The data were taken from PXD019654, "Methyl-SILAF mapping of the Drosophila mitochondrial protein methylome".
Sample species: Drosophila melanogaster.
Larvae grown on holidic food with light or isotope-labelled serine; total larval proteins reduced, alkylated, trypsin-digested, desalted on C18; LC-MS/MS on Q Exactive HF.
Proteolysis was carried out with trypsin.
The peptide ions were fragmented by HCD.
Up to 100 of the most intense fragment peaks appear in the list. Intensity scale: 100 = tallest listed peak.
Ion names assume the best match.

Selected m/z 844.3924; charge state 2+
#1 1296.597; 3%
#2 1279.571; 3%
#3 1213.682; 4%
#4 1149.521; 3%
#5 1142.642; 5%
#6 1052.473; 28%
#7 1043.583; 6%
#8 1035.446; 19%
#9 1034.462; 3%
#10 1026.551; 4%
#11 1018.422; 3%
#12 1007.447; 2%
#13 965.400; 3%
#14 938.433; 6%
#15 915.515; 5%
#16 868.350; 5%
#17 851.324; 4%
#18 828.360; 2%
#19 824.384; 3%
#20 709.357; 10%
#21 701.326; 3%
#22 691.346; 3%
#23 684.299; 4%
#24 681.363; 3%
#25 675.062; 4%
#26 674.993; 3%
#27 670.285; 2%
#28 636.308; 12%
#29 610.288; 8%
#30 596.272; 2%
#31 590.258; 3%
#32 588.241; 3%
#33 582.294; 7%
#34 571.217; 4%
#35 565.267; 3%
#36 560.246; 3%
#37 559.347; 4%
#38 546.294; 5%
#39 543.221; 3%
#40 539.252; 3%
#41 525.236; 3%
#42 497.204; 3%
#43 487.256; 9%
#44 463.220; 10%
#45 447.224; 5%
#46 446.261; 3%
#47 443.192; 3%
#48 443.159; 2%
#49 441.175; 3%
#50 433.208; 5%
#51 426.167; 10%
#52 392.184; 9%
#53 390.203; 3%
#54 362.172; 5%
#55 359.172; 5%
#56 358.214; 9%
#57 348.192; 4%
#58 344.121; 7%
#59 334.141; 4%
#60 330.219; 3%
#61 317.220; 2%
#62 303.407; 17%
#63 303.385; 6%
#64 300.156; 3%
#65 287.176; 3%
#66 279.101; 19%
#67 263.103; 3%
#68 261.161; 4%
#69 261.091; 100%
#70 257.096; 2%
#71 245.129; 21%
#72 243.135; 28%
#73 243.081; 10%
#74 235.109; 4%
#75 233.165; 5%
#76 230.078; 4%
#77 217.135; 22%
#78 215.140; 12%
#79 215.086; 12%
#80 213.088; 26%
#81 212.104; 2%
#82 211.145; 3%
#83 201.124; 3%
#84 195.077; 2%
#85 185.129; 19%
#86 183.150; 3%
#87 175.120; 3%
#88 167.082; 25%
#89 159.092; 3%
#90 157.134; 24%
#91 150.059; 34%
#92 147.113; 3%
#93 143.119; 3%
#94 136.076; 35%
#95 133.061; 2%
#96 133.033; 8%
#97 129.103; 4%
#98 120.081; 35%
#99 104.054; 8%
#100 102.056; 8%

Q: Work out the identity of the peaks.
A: 150.059 y1; 279.101 y2; 392.184 y3; 539.252 y4; 636.308 y5; 185.129 b2; 348.192 b3; 463.220 b4; 610.288 b5; 709.357 b6; 824.384 b7; 938.433 b8; 1052.473 b9; 1149.521 b10; 1296.597 b11; 261.091 y2-H2O; 691.346 b6-H2O; 1034.462 b9-H2O; 1035.446 b9-NH3; 1279.571 b11-NH3; 157.134 a2; 582.294 a5; 681.363 a6; 212.104 internal NP; 215.140 internal IE-CO; 217.135 internal PF-CO; 230.078 internal DN; 233.165 internal FI-CO; 235.109 internal DF-CO; 243.135 internal IE; 245.129 internal PF; 261.161 internal FI; 263.103 internal DF; 344.121 internal DNN; 358.214 internal PFI; 359.172 internal NPF; 362.172 internal DFV; 390.203 internal FIE; 426.167 internal YDF; 441.175 internal DNNP; 443.192 internal VDNN; 487.256 internal PFIE; 525.236 internal YDFV; 102.056 imm(E); 104.054 imm(M); 120.081 imm(F); 136.076 imm(Y)

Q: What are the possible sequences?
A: {"ALYDFVDNNPFIEM": "near certain"}

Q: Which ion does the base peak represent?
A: Ion: y2-H2O. m/z: 261.091. Corresponds to the last 2 residues (EM), charge 1+ after loss of water.